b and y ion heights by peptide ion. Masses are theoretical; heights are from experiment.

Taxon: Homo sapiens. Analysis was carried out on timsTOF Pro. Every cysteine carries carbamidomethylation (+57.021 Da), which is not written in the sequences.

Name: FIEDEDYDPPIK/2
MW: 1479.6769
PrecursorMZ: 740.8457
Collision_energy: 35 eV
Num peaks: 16
260.197 347 y2+
261.160 277 b2+
357.250 163 y3+
390.202 294 b3+
454.302 999 y4+
505.229 208 b4+
569.329 285 y5+
634.272 269 b5+
732.393 204 y6+
749.299 420 b6+
847.420 334 y7+
976.462 220 y8+
1027.389 391 b8+
1091.489 253 y9+
1220.532 265 y10+
1221.495 363 b10+

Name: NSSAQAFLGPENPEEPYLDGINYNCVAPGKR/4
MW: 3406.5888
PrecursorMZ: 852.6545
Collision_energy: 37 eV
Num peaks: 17
360.151 776 b4+
457.288 689 y4+
488.210 718 b5+
528.325 737 y5+
559.247 999 b6+
627.394 766 y6+
706.315 582 b7+
732.357 766 y13++
787.424 766 y7+
819.400 737 b8+
876.421 369 b9+
901.467 97 y8+
918.957 718 y16++
1064.531 601 y9+
1096.526 446 y19++
1216.559 524 b12+
1348.679 456 y12+

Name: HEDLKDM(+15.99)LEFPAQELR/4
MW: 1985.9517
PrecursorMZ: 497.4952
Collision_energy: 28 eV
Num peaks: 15
288.203 729 y2+
369.674 735 b6++
382.136 999 b3+
417.246 517 y3+
495.220 300 b4+
495.256 53 y8++
545.304 694 y4+
564.255 482 b9++
616.341 505 y5+
623.315 329 b5+
625.316 364 y10++
637.790 441 b10++
738.342 288 b6+
850.385 212 b14++
885.377 329 b7+

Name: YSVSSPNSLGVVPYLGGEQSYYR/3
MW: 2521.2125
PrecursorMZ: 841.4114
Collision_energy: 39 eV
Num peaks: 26
338.182 952 y2+
437.203 284 b4+
480.215 300 y8++
501.246 463 y3+
524.235 683 b5+
536.757 558 y9++
588.278 410 y4+
618.288 289 y10++
666.815 999 y11++
716.336 263 y5+
716.349 479 y12++
735.331 300 b7+
822.363 300 b8+
845.379 431 y6+
902.400 237 y7+
935.447 263 b9+
959.422 752 y8+
992.468 284 b10+
1000.000 515 y18++
1072.506 258 y9+
1091.537 216 b11+
1190.605 137 b12+
1235.569 421 y10+
1332.622 189 y11+
1431.690 252 y12+
1450.721 200 b14+

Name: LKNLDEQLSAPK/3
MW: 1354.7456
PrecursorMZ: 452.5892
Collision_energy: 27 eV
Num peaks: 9
244.166 337 y2+
402.235 999 y4+
469.313 256 b4+
515.319 116 y5+
557.791 314 y10++
621.838 321 y11++
713.383 170 b6+
841.441 39 b7+
887.447 166 y8+

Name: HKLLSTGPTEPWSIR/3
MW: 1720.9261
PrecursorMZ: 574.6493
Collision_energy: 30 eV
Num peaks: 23
266.161 508 b2+
329.687 461 y5++
375.235 732 y3+
379.245 443 b3+
417.745 215 b8++
468.269 508 b9++
492.329 461 b4+
493.259 392 y8++
521.769 319 y9++
532.790 482 b10++
561.314 836 y4+
579.361 224 b5+
581.317 168 b11++
658.367 999 y5+
680.409 202 b6+
717.872 456 b13++
737.430 357 b7+
787.410 289 y6+
888.457 245 y7+
935.531 82 b9+
985.510 258 y8+
1042.532 396 y9+
1064.573 177 b10+

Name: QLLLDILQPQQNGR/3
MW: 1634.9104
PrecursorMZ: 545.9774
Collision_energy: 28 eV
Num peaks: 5
350.180 999 y6++
583.345 418 b5+
696.429 472 b6+
699.353 908 y6+
827.412 936 y7+

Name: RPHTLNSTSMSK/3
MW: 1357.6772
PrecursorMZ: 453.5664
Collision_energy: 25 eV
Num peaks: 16
234.145 943 y2+
254.161 570 b2+
360.201 514 b6++
365.185 261 y3+
391.220 840 b3+
403.717 999 b7++
452.217 700 y4+
492.268 625 b4+
497.757 625 b9++
553.265 355 y5+
553.269 644 y10++
605.352 616 b5+
640.297 821 y6+
719.395 261 b6+
754.340 541 y7+
867.424 439 y8+

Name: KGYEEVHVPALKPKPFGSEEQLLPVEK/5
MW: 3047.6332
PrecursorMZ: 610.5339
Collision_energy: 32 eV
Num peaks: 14
422.203 573 b7++
472.277 999 y4+
555.783 375 b10++
585.361 547 y5+
612.325 503 b11++
698.445 337 y6+
706.341 356 b6+
736.885 477 y13++
826.503 401 y7+
837.472 471 b15++
843.400 248 b7+
939.517 185 b17++
942.468 235 b8+
955.546 344 y8+